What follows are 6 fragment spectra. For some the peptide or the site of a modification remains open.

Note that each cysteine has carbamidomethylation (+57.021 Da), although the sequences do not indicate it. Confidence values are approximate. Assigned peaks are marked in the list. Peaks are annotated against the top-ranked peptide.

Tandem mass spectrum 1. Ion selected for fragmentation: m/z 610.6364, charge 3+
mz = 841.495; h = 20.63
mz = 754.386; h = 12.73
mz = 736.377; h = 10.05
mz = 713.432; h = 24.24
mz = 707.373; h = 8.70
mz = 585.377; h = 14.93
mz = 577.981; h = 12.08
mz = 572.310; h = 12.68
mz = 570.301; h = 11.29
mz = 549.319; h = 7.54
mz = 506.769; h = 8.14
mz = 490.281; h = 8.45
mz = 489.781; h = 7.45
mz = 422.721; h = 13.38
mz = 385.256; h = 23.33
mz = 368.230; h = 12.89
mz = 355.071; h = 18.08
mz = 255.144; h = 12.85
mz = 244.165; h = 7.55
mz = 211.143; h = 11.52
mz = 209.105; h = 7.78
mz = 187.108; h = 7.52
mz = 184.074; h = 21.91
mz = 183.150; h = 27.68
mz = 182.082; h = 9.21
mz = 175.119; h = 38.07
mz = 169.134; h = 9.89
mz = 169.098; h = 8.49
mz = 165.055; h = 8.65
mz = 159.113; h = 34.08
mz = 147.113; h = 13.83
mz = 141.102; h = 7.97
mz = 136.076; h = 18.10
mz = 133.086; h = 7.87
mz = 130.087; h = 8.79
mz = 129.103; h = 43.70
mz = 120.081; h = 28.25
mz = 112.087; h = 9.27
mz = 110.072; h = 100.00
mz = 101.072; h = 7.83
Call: no reliable match

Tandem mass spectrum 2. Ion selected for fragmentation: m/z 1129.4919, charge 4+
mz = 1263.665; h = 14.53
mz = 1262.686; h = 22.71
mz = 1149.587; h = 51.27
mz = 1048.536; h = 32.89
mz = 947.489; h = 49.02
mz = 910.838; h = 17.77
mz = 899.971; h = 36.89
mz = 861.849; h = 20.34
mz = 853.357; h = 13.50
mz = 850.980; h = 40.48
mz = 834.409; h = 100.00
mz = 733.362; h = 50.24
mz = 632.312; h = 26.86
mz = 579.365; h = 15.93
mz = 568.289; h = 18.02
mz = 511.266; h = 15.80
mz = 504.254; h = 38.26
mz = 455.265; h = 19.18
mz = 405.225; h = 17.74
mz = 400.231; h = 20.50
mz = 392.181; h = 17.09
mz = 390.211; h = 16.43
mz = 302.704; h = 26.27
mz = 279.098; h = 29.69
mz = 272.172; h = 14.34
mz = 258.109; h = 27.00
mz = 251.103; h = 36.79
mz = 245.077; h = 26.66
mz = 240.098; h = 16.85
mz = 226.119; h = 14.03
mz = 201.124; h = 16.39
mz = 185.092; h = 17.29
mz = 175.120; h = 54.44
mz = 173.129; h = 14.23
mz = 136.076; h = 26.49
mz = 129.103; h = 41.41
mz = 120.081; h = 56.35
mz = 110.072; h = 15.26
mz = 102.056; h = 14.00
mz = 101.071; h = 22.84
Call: no reliable match

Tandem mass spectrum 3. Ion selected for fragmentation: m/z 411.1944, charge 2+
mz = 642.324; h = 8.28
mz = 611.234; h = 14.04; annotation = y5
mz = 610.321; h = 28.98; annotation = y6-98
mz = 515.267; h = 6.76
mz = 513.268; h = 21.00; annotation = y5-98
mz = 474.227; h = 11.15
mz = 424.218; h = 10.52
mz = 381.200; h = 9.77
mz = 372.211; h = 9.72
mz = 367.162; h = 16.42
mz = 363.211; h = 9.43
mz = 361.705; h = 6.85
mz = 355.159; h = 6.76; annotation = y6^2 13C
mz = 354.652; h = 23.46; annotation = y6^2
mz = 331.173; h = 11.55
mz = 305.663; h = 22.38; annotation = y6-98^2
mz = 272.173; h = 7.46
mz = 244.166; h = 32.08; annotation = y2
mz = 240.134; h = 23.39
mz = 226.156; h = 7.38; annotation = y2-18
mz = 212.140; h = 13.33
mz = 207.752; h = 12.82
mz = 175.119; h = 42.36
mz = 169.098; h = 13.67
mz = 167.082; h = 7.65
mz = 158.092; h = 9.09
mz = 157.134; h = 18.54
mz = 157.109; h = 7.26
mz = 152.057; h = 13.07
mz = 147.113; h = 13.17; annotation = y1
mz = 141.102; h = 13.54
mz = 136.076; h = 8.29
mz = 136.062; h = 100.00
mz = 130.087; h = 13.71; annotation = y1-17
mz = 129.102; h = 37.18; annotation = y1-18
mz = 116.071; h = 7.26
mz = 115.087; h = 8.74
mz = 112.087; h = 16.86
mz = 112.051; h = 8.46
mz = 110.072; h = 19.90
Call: IPAES[Phospho]PK
How sure: very high, 99%
Formula: C33H57N8O14P | Error: +1.3 ppm

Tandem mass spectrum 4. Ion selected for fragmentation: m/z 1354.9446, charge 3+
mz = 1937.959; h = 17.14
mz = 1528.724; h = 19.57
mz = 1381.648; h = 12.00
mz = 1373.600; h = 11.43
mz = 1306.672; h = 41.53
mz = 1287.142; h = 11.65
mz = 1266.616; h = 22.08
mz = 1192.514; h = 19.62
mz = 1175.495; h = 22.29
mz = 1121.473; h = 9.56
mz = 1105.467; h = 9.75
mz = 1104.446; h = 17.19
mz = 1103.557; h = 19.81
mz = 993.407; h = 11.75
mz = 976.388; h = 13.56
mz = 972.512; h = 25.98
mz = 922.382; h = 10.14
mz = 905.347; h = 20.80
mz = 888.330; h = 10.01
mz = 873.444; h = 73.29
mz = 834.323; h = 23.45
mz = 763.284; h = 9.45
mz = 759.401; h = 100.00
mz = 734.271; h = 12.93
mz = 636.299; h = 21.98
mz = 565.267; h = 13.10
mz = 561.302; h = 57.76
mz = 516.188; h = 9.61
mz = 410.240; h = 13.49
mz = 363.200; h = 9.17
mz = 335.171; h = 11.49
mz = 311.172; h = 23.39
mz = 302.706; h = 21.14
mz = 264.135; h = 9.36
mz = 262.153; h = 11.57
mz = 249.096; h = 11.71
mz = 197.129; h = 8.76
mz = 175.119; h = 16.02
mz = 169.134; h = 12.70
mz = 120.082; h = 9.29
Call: no reliable match

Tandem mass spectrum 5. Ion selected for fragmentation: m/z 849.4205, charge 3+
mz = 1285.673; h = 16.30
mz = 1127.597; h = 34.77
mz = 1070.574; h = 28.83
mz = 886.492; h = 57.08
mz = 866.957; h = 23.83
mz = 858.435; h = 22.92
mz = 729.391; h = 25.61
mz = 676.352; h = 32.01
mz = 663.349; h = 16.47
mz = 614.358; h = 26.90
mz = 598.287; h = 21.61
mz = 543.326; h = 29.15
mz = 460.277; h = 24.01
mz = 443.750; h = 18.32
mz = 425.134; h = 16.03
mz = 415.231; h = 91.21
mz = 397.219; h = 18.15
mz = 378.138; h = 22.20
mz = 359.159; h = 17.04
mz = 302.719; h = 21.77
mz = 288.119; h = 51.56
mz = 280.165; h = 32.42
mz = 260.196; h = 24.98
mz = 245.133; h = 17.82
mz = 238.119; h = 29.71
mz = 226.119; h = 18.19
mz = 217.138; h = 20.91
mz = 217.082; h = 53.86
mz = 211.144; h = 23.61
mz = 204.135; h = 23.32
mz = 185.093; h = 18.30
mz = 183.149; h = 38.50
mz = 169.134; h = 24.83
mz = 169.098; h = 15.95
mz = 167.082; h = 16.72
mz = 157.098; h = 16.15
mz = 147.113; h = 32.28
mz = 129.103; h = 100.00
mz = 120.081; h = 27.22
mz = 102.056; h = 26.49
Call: no peptide assigned

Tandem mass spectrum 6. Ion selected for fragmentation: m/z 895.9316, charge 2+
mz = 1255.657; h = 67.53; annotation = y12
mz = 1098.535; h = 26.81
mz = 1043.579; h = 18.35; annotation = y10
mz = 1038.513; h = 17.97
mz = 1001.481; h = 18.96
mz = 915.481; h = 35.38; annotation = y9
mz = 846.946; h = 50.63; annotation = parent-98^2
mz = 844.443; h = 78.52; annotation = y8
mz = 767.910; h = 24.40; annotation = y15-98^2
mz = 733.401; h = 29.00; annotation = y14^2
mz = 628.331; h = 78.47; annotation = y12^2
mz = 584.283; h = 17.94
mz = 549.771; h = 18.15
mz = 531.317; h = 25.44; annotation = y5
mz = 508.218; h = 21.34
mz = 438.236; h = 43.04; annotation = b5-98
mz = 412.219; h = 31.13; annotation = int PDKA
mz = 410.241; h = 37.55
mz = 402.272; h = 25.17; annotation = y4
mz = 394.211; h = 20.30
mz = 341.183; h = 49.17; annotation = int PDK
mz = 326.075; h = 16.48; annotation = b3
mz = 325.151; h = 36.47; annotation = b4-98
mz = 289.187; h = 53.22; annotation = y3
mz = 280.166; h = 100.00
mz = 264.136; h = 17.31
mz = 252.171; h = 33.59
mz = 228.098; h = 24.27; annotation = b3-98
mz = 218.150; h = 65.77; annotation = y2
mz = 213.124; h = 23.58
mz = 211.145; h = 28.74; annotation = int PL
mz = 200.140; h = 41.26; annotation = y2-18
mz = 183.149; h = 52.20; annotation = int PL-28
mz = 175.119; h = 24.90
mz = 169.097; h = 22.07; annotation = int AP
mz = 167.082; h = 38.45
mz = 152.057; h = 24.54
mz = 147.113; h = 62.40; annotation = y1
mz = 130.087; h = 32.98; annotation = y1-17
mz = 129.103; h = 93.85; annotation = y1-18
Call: TGS[Phospho]PLPDKAPTDELAAK
How sure: very high, 98%
Formula: C74H124N19O30P | Error: -0.7 ppm

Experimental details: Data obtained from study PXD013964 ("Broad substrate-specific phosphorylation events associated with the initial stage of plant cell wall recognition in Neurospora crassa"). Sample origin: Neurospora crassa. Instrument of acquisition: Q Exactive.